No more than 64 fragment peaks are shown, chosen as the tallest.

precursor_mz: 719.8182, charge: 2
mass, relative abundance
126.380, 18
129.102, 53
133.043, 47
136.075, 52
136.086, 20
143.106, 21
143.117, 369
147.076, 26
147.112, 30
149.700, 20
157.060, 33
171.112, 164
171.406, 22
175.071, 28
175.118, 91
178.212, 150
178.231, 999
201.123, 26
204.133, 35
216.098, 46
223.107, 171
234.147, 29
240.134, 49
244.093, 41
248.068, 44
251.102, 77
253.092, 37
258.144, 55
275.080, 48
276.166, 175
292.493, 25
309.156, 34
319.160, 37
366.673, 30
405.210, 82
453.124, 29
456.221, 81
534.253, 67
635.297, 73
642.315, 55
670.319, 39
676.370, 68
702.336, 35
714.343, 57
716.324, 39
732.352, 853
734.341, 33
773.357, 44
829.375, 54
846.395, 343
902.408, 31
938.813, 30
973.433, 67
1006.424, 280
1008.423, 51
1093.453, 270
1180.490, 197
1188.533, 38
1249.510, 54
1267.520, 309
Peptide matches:
- SYSQAEMSVHDGK	90%
PTMs: none
Chemical formula: C59H91N17O23S
Calculated mass: 1437.6194 Da
Mass error: +1.7 ppm
Intensity explained: 12%
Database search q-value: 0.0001
Neutral mass: 1437.622 Da
Order not shown by the fragments: S1-Y2, S3-Q4, S8-V9
Assigned peaks:
  129.10 y1-H2O
  136.08 imm(Y)
  147.11 y1
  204.13 y2
  223.11 a2
  251.10 b2
  319.16 y3
  456.22 y4
  642.32 y6
  773.36 y7
  902.41 y8
  973.43 y9
  1188.53 y11
Likely also present: GISSSC(+57.02)NPTEETR, 2+, precursor 719.32. Ions: b2 171.11, y1 175.12, b3 258.14, y2 276.17, y3 405.21, y4 534.25, y5 635.30, y6 732.35, y7 846.40, y8 1006.42, y9 1093.45, y10 1180.49, y11 1267.52

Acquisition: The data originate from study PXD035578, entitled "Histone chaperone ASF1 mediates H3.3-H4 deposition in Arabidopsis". Species sampled: Arabidopsis thaliana. Experimental condition: strain: Col-0; method: IP-MS, 140 min gradient, Orbitrap. The proteins were cleaved with trypsin. Fragmentation used: HCD.